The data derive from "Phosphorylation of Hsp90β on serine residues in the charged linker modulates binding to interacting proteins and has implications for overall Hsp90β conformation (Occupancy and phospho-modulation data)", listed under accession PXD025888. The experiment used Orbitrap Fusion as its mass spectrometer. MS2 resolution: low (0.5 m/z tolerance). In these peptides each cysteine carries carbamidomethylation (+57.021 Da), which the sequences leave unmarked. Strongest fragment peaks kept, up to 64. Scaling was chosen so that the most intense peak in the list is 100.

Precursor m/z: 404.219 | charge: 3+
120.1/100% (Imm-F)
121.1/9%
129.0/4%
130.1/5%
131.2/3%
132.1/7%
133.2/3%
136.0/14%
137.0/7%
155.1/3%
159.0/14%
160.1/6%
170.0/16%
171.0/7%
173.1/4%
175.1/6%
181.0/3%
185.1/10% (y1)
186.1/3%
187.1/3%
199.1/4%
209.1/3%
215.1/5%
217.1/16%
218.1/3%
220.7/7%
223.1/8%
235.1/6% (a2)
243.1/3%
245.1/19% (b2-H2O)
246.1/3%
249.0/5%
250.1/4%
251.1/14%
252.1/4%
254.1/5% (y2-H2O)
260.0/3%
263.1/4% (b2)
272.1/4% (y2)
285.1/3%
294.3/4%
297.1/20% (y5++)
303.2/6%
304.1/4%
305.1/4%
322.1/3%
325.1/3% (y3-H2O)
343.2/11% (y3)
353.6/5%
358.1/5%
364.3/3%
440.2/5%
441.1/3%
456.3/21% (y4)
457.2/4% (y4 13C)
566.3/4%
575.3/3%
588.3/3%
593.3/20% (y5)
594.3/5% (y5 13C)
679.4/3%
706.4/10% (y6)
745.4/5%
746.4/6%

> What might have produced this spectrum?
FDELLHLASR[Label:13C(6)15N(4)]
Reliability: firm

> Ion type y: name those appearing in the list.
y1, y2, y3, y4, y5 and y6.

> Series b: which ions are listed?
b2.

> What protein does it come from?
4'-phosphopantetheine phosphatase (PANK4, Q9NVE7), residues 235 to 244.